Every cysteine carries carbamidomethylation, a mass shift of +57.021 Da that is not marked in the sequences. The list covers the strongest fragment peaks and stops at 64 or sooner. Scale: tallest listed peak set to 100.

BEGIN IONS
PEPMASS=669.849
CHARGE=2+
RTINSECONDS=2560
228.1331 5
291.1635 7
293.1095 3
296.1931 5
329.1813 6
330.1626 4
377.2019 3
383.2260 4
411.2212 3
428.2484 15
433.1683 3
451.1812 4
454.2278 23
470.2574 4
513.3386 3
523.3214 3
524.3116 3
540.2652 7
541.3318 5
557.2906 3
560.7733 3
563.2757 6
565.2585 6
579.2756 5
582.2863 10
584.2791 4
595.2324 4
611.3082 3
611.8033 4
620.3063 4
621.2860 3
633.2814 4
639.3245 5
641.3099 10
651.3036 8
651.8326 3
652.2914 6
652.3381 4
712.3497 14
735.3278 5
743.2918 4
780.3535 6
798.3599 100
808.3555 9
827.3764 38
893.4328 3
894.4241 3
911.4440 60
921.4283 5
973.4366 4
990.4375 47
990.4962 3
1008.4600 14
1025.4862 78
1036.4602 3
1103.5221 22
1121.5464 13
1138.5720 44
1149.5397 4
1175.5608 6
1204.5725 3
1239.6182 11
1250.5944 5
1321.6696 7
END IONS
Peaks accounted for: [(291.16, "y3 +SGK"), (454.23, "y4 +Y"), (582.29, "y5 +Q"), (798.36, "y7 +ES"), (911.44, "y8 +L"), (1025.49, "y9 +N"), (1138.57, "y10 +L"), (1239.62, "y11 +T"), (620.31, "y11 2+"), (428.25, "b4"), (541.33, "b5 +L"), (565.26, "y5-NH3"), (651.30, "y6-H2O"), (652.29, "y6-NH3"), (780.35, "y7-H2O"), (893.43, "y8-H2O"), (894.42, "y8-NH3"), (1008.46, "y9-NH3"), (1121.55, "y10-NH3"), (611.31, "y11-H2O 2+"), (611.80, "y11-NH3 2+"), (296.19, "b3-H2O"), (411.22, "b4-NH3"), (523.32, "b5-H2O"), (524.31, "b5-NH3"), (1175.56, "b11-NH3"), (513.34, "a5"), (228.13, "internal LN"), (329.18, "internal TLN"), (330.16, "internal LES"), (470.26, "internal LNLE")]
Best hit: VTLNLESQYSGK (prob. 99%)
Chemical formula: C58H95N15O21
Backbone bonds with an ion: 8 of 11
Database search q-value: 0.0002
Neutral mass: 1337.683 Da
Likely co-fragmented peptide: YALYDATYETK, charge 2, m/z 669.32; its peaks: y3 377.20, y4 540.27, y5 641.31, y6 712.35, y7 827.38, y8 990.44, y9 1103.52

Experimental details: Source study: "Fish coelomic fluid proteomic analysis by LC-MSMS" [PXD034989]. The digesting enzyme was trypsin. Which instrument? timsTOF Pro.